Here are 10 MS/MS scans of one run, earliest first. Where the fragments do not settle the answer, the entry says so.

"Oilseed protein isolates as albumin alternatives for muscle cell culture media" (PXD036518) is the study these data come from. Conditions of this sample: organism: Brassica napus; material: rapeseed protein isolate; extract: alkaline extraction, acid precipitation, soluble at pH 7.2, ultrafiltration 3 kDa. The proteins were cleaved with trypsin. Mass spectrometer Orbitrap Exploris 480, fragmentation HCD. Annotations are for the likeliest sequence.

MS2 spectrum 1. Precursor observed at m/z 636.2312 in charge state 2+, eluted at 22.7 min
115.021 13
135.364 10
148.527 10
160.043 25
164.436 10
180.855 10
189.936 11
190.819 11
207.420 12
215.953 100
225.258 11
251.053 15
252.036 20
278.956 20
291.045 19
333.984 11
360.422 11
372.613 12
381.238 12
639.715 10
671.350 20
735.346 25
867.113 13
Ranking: unidentified

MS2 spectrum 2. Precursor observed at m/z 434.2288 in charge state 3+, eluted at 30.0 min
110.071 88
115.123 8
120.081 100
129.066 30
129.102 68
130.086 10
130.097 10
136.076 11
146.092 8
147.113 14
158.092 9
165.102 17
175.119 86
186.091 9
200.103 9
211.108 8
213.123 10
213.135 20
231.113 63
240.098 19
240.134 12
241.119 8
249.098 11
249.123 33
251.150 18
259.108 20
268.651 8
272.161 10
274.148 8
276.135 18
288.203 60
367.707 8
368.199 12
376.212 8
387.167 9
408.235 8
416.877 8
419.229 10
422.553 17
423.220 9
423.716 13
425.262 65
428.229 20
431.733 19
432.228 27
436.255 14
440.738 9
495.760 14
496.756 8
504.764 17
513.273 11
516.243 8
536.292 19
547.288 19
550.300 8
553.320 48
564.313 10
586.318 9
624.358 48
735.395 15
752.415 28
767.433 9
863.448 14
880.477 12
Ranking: unidentified

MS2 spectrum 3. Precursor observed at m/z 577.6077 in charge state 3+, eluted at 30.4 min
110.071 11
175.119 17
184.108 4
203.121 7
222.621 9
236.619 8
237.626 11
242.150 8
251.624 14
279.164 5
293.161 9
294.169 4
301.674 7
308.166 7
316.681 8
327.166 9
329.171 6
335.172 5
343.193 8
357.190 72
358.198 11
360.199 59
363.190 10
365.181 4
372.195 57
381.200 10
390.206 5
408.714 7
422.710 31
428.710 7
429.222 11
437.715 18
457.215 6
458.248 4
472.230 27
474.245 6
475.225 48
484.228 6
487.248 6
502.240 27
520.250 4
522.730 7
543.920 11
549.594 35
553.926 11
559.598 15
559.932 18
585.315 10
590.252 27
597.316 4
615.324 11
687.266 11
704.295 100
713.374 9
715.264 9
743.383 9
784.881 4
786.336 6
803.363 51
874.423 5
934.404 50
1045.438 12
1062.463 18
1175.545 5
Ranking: no reliable match

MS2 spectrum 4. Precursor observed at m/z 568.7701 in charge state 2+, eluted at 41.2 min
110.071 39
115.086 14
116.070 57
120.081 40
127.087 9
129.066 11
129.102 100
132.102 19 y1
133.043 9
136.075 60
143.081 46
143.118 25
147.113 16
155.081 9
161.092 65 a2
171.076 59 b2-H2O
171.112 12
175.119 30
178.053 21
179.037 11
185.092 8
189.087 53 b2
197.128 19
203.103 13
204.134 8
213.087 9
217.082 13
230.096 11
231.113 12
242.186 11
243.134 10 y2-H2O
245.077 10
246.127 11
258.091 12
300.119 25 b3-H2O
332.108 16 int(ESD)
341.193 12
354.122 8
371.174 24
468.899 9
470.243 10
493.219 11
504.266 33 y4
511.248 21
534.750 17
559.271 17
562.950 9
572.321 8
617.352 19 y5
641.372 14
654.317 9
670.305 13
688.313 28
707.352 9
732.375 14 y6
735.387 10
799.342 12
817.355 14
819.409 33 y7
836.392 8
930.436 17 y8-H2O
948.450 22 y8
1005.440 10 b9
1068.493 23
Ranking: {"STESDLKDEL": "strong, 95%"}
Mods: none

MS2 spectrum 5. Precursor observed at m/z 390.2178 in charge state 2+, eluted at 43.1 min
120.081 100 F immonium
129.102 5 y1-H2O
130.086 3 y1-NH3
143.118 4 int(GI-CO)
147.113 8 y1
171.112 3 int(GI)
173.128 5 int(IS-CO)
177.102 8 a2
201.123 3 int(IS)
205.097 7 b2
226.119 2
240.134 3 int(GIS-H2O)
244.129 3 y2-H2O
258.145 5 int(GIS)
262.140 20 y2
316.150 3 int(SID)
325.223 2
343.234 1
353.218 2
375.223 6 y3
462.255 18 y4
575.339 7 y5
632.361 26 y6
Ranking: {"FGISIDK": "very strong, 98%"}
Mods: none

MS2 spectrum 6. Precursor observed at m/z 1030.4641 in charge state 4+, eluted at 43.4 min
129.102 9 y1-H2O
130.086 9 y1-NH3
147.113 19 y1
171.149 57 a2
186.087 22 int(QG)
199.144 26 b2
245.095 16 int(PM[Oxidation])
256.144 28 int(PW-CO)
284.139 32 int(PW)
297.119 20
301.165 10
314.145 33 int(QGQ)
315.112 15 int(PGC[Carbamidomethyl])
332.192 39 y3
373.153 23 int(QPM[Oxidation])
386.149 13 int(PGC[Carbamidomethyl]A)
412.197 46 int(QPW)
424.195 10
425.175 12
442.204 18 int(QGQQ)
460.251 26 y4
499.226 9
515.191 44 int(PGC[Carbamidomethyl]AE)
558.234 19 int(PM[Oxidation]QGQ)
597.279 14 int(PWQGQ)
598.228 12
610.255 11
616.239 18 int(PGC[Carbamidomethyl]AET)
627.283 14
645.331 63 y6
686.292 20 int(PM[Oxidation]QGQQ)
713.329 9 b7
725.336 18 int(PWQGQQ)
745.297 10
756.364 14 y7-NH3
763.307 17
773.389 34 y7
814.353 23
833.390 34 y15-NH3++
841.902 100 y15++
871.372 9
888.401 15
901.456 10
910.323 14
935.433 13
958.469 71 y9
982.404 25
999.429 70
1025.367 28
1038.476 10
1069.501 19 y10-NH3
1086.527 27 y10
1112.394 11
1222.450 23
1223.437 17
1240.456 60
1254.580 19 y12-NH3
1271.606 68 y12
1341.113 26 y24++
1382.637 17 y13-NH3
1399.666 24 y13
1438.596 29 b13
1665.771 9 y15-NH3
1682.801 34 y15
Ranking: {"VVPGC[Carbamidomethyl]AETFM[Oxidation]DSQPM[Oxidation]QGQQQGQPWQGQQGQQGQQGQK": "strong, 90%"}
Mods: carbamidomethylation on C5, oxidation on M10 and oxidation on M15

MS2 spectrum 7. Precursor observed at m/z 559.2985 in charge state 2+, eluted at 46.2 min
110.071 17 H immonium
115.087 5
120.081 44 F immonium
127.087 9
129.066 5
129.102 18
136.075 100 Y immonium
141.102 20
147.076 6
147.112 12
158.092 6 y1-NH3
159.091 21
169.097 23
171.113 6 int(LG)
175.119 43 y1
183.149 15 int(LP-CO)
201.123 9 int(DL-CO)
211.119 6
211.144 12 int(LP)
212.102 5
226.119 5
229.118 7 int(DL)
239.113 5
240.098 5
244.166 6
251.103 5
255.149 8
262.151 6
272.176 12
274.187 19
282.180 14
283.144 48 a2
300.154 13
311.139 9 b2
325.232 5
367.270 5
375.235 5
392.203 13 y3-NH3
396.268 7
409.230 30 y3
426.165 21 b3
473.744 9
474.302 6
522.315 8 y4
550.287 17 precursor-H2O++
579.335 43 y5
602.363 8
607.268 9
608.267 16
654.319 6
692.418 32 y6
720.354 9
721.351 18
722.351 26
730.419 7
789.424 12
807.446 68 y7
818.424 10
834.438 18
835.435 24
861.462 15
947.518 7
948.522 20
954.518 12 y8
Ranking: {"YFDLGLPHR": "strong, 90%"}
Mods: none

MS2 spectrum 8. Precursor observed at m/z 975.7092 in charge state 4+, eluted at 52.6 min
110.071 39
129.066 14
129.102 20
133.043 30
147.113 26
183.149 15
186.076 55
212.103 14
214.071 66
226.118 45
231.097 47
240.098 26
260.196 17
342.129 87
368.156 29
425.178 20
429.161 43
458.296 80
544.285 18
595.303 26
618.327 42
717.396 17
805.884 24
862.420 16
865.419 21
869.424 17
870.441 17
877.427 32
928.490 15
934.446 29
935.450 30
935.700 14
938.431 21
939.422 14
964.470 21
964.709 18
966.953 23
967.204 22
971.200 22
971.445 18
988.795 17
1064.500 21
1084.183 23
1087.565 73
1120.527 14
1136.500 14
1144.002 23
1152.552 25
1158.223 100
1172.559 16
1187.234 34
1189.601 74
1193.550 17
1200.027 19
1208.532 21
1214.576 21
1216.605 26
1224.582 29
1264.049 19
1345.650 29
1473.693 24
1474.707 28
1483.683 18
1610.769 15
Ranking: none found

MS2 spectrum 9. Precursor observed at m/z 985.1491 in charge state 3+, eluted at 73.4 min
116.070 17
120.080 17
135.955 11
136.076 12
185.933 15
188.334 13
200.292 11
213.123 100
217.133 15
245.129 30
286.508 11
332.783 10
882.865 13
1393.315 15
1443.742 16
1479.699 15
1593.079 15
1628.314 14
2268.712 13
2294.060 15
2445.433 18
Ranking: unknown

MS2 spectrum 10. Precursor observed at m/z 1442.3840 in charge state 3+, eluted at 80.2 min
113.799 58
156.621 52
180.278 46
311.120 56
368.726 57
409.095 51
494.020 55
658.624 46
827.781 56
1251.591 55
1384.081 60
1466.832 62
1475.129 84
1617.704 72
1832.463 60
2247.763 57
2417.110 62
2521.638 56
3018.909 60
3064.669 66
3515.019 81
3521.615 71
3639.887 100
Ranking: no peptide assigned